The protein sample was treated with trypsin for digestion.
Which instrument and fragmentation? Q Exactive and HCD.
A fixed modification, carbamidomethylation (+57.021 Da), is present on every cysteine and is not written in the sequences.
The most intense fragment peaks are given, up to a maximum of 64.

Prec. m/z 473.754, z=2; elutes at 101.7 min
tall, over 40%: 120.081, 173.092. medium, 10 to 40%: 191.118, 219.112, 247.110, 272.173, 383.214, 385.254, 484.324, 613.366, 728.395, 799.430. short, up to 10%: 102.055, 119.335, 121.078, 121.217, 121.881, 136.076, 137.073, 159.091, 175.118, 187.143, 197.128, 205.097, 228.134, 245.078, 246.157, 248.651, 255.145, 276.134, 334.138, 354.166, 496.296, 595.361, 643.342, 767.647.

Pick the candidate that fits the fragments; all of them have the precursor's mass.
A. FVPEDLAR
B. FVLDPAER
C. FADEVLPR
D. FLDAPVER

C

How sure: very strong, 99%
Ion assignments: imm F (120.081), y6+ (728.395), a2+ (191.118), y2+ (272.173), y7+ (799.430), y4+ (484.324), b2+ (219.112), y3+ (385.254), y5+ (613.366), y2-NH3+ (255.145), y5-H2O+ (595.361), b3+ (334.138), y1+ (175.118), imm E (102.055), int. DE (245.078)